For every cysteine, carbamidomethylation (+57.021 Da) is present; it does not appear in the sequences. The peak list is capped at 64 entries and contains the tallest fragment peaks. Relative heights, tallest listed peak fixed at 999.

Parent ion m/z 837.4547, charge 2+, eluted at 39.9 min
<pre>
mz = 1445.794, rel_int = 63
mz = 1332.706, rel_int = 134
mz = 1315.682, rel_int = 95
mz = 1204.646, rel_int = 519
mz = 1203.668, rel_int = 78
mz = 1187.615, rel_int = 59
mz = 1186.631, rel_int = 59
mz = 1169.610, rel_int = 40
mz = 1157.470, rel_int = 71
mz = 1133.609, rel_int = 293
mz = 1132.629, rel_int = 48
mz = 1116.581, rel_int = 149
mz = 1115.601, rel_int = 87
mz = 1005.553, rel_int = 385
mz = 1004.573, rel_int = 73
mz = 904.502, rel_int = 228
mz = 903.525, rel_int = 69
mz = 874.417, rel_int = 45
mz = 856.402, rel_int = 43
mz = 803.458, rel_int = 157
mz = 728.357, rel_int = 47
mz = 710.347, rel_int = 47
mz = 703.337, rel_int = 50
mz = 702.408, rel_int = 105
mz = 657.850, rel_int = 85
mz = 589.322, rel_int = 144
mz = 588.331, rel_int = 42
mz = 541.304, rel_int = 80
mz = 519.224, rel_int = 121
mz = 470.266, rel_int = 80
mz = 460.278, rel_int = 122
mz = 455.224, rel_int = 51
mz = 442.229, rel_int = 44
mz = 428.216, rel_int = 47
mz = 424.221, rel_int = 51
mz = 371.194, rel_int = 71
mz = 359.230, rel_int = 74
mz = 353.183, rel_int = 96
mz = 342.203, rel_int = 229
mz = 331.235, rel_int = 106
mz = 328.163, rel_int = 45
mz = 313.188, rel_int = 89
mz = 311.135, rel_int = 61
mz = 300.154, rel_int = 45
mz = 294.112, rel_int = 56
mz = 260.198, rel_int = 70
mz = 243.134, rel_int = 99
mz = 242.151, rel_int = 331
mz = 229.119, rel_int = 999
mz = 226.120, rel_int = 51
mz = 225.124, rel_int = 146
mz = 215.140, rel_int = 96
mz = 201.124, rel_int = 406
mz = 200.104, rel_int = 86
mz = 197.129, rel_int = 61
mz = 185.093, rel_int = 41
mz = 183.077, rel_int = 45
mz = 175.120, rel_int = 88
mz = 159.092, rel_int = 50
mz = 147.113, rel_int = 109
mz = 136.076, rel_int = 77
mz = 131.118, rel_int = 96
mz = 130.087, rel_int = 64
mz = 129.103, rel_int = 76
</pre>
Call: VELQAQTTTLEQ(+0.98)AIK
ID confidence: 0.99
Modifications: deamidation on Q12; Error: +3.9 ppm; Intensity explained: 79%; Cleavages seen: 13 of 14; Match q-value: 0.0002; Organism: Homo sapiens; Measured neutral mass: 1672.895 Da
Ion assignments: 129.103 is y1-H2O | 130.087 is y1-NH3 | 147.113 is y1 | 197.129 is int. TL-H2O | 200.104 is int. QA | 201.124 is a2 | 215.140 is int. TL | 225.124 is int. EL-H2O | 229.119 is b2 | 242.151 is int. LQ | 243.134 is int. EL | 260.198 is y2 | 313.188 is int. LQA | 328.163 is int. QAQ | 331.235 is y3 | 342.203 is b3 | 353.183 is int. ELQ-H2O | 371.194 is int. ELQ | 442.229 is int. ELQA | 460.278 is y4 | 470.266 is b4 | 541.304 is b5 | 589.322 is y5 | 657.850 is y12-H2O^2+ | 702.408 is y6 | 803.458 is y7 | 904.502 is y8 | 1005.553 is y9 | 1115.601 is y10-H2O | 1116.581 is y10-NH3 | 1133.609 is y10 | 1186.631 is y11-H2O | 1187.615 is y11-NH3 | 1204.646 is y11 | 1315.682 is y12-NH3 | 1332.706 is y12 | 1445.794 is y13

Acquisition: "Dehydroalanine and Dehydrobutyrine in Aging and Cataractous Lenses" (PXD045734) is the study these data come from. Organism(s): Homo sapiens. The sample: material: lens fiber cells; extract: urea-insoluble fraction; lens region: inner nucleus. Proteolysis was carried out with trypsin. The measurements used Q Exactive as the mass spectrometer and HCD for fragmentation.